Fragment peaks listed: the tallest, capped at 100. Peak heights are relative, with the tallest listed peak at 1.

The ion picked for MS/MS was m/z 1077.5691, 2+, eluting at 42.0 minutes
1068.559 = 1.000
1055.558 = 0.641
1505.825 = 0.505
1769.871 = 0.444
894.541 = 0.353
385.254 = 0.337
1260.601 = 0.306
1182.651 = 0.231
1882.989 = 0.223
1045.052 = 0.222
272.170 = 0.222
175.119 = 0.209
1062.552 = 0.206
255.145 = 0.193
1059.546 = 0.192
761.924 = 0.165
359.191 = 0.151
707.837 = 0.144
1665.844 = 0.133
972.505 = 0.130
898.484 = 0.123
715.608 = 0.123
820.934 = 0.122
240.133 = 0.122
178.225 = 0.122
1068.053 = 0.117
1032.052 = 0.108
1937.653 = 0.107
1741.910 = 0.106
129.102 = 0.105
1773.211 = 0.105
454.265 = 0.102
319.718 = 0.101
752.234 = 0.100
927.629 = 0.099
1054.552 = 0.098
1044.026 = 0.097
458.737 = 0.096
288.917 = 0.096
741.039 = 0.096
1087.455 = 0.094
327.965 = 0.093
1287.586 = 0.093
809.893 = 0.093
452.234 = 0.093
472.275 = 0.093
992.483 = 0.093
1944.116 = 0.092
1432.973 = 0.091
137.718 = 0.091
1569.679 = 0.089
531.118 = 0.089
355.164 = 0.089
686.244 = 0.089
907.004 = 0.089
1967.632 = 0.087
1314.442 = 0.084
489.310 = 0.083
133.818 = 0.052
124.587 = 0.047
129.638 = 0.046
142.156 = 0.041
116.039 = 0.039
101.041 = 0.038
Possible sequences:
* GSLTLC[+57.0215]PSRSSNPGLLELPR	confident
Modifications: carbamidomethylation on C6 | Elemental formula: C91H156N28O30S | Calculated monoisotopic mass: 2153.1263 Da | Mass error: -1.2 ppm | Matched intensity: 55% | Bond coverage: 11 of 19 | Neutral mass: 2153.124 Da | Order taken from the database: G1-T4, P7-R9, S11-N12, P13-G14
Fragment annotation: prec-H2O++ 1068.559, y14-NH3 1505.825, b17 1769.871, y8 894.541, y3 385.254, b12 1260.601, y11 1182.651, b18 1882.989, y2 272.170, y1 175.119, y2-NH3 255.145, b10 1059.546, y14++ 761.924, b4 359.191, b14++ 707.837, y15-NH3 1665.844, b9 972.505, y16++ 898.484, b16++ 820.934, b3-H2O 240.133, b5-H2O 454.265, b5 472.275

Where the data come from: Recorded for this sample: run type: standard. The fragmentation method was HCD. Sample: chemically synthesised peptides.